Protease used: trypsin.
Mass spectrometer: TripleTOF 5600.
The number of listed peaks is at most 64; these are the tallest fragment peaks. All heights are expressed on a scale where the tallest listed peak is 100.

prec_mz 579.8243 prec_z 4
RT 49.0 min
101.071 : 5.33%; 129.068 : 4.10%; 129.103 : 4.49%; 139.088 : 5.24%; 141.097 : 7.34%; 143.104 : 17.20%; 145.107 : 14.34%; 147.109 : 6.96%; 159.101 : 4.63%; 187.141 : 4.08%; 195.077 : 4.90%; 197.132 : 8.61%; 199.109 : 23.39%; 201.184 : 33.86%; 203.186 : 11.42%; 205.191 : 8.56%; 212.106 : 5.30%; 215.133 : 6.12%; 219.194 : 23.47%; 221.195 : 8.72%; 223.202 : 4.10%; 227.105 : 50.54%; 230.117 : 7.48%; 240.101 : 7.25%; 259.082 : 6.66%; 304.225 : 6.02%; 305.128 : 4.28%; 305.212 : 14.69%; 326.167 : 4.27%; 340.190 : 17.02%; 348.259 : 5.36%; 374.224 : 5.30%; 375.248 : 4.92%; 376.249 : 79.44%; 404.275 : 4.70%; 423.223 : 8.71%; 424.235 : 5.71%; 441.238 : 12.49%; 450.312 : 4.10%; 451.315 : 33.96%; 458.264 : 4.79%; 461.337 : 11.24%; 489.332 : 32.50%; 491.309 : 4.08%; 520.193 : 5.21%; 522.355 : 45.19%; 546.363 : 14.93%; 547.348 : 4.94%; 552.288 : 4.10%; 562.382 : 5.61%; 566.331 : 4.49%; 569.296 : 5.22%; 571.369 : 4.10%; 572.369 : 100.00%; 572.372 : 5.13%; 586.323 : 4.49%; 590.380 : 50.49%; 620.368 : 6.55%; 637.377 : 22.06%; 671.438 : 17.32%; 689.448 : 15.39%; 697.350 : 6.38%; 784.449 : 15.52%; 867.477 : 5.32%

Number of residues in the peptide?
A total of 15 residues.

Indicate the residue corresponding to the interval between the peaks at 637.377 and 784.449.
A residue mass of 147.068, that of phenylalanine (F), matches the observed gap of 147.072.

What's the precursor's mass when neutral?
That works out to 2315.268 Da: (m/z − 1.00728) × 4.

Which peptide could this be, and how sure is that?
(itraq8)-ALTVPELTQQM(ox)FDAK(itraq8) [99%]

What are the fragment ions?
451.315 y1+; 522.355 y2+; 637.377 y3+; 784.449 y4+; 376.249 b1+; 489.332 b2+; 590.380 b3+; 689.448 b4+; 572.372 b3-H2O+; 671.438 b4-H2O+; 461.337 a2+; 562.382 a3+; 326.167 internal VPE; 697.350 internal PELTQQ; 101.071 imm(Q); 305.212 whole tag

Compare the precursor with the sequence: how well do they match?
The mass error is +1.1 ppm, as the calculated m/z is 579.8237.

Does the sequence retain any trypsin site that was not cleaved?
It has none.

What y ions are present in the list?
y1, y2, y3 and y4.

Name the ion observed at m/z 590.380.
Identity of m/z 590.380: b3+ - the first 3 residues (ALT), charge 1+.